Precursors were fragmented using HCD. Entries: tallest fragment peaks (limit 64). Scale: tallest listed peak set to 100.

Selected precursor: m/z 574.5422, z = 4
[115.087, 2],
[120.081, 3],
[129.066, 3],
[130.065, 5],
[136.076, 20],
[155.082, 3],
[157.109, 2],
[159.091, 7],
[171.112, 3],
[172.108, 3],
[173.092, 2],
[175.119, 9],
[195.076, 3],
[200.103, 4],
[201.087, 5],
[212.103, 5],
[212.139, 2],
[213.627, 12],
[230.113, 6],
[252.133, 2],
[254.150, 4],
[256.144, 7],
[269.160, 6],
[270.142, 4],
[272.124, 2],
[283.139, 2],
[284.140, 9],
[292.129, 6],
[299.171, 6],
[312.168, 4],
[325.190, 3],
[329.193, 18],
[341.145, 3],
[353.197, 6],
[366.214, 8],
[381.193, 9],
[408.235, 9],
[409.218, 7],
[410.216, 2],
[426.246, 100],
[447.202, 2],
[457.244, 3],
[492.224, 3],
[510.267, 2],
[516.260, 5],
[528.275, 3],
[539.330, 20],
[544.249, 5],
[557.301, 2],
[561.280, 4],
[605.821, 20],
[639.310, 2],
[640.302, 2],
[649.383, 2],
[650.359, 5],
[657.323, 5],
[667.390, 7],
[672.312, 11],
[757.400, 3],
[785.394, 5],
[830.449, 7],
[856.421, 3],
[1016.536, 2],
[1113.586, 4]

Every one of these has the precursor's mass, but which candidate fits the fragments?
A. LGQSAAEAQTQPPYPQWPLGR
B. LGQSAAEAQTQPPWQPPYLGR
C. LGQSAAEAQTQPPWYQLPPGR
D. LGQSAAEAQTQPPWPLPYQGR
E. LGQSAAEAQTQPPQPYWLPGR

Candidate C, LGQSAAEAQTQPPWYQLPPGR. Number of matched b and y ions: 11 for A, 12 for B, 17 for C, 12 for D and 12 for E.

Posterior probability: 0.99
Peak labels: imm. Y 136.076, internal PG 155.082, y1-H2O 157.109, imm. W 159.091, b2 171.112, internal AQ-CO 172.108, internal AE-CO 173.092, y1 175.119, internal AQ 200.103, internal AE 201.087, internal QT-H2O 212.103, y4++ 213.627, internal QT 230.113, internal PPG 252.133, internal PW-CO 256.144, internal AAE 272.124, internal PW 284.140, internal YQ 292.129, b3 299.171, y3-NH3 312.168, y3 329.193, internal PPW 381.193, y4-H2O 408.235, y4-NH3 409.218, y4 426.246, internal PWY 447.202, b5 457.244, b6-H2O 510.267, b6 528.275, y5 539.330, y9++ 557.301, y10++ 605.821, b7-H2O 639.310, b7-NH3 640.302, y6-NH3 650.359, b7 657.323, y6 667.390, internal PPWYQ 672.312, internal PPWYQL 785.394, y7 830.449, b9 856.421, y8 1016.536, y9 1113.586